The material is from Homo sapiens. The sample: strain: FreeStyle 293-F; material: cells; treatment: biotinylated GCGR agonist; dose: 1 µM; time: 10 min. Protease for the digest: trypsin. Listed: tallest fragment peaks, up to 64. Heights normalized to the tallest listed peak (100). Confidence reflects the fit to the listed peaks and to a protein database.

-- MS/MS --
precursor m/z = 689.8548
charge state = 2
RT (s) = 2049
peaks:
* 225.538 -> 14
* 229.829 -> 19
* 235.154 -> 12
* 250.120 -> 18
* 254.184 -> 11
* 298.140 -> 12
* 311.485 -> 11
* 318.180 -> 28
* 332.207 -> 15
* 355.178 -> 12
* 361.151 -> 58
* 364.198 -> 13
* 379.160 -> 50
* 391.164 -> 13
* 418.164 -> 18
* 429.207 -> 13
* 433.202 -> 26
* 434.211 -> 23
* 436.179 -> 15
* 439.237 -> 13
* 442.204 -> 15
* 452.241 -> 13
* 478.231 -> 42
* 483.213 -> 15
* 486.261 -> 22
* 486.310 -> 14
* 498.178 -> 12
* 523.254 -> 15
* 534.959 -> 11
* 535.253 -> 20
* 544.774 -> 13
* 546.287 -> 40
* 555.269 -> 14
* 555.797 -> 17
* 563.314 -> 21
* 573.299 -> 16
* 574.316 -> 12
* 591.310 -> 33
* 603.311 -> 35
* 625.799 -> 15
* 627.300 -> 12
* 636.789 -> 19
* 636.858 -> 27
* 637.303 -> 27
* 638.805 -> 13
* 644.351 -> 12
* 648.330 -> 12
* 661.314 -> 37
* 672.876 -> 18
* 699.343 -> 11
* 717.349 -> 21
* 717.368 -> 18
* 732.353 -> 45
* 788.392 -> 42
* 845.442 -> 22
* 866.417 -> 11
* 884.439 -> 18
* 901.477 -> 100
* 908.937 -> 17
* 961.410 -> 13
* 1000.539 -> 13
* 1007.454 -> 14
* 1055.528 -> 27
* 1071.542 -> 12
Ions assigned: y3 (433.202), y4 (546.287), y5 (603.311), y6 (717.349), y7 (788.392), y8 (901.477), y9 (1000.539), b3 (379.160), b4 (478.231), b5 (591.310), y6-18 (699.343), y8-17 (884.439), y10-18^2+ (555.797), b3-18 (361.151), b5-18 (573.299), b6-18 (644.351), a5 (563.314)
Suggested sequence: YSQVLANGLD(+57.02)NK [uncertain, 50%]; or YSQVLANGLDNK(+57.02) [outside chance, 15%]
The peaks do not settle the modification site.
Observed mass: 1377.695 Da